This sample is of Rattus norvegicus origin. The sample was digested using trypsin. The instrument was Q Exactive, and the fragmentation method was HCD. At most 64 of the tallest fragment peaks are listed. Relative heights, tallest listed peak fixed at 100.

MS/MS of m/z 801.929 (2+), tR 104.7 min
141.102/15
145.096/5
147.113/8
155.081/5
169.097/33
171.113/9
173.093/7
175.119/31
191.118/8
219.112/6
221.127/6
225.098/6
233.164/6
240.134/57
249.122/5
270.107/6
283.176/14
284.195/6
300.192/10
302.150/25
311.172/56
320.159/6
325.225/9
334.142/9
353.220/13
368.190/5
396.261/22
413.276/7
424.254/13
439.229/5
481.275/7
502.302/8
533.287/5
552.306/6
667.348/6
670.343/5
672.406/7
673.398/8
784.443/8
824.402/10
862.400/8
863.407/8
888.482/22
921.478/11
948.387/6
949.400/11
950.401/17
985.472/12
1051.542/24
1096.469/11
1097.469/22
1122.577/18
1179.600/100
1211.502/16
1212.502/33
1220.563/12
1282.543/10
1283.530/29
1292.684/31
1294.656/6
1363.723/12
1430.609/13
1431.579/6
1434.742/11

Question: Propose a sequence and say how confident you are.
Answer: APAAIGAYSQ[Deamidated]AVLVDR
Probability correct: 95%

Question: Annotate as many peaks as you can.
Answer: 1179.600 [y11], 240.134 [b3], 311.172 [b4], 169.097 [b2], 175.119 [y1], 1292.684 [y12], 1051.542 [y9], 396.261 [a5], 888.482 [y8], 1122.577 [y10], 141.102 [a2], 283.176 [a4], 353.220 [internal PAAI], 424.254 [b5], 1363.723 [y13], 985.472 [b11-17], 171.113 [internal IG], 502.302 [y4], 481.275 [b6], 672.406 [y6], 284.195 [internal AVL]

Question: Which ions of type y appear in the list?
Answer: y1, y4, y6, y8, y9, y10, y11, y12 and y13.